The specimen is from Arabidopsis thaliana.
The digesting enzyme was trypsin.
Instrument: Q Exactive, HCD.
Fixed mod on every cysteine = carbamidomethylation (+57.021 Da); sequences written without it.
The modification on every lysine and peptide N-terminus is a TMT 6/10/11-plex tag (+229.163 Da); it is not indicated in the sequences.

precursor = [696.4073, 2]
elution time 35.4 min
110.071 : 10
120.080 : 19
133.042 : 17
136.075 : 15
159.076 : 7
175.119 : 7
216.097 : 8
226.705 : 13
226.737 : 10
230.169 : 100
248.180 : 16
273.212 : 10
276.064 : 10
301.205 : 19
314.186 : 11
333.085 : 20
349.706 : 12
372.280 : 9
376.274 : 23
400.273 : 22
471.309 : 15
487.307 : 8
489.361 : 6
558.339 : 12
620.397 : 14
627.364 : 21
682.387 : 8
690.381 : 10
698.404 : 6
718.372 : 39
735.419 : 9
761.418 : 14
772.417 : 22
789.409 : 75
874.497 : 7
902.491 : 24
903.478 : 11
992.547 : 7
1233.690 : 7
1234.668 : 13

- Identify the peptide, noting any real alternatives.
  AVAWDMLK
Probability: 99%

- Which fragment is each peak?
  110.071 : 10 unassigned
120.080 : 19 unassigned
133.042 : 17 unassigned
136.075 : 15 unassigned
159.076 : 7 unassigned
175.119 : 7 unassigned
216.097 : 8 unassigned
226.705 : 13 unassigned
226.737 : 10 unassigned
230.169 : 100 intact tag
248.180 : 16 unassigned
273.212 : 10 a(1)
276.064 : 10 unassigned
301.205 : 19 b(1)
314.186 : 11 unassigned
333.085 : 20 unassigned
349.706 : 12 unassigned
372.280 : 9 a(2)
376.274 : 23 y(1)
400.273 : 22 b(2)
471.309 : 15 b(3)
487.307 : 8 unassigned
489.361 : 6 y(2)
558.339 : 12 unassigned
620.397 : 14 y(3)
627.364 : 21 unassigned
682.387 : 8 unassigned
690.381 : 10 unassigned
698.404 : 6 unassigned
718.372 : 39 unassigned
735.419 : 9 y(4)
761.418 : 14 unassigned
772.417 : 22 b(5)
789.409 : 75 unassigned
874.497 : 7 unassigned
902.491 : 24 unassigned
903.478 : 11 unassigned
992.547 : 7 y(6)
1233.690 : 7 unassigned
1234.668 : 13 unassigned

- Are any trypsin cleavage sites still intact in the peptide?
  It has none.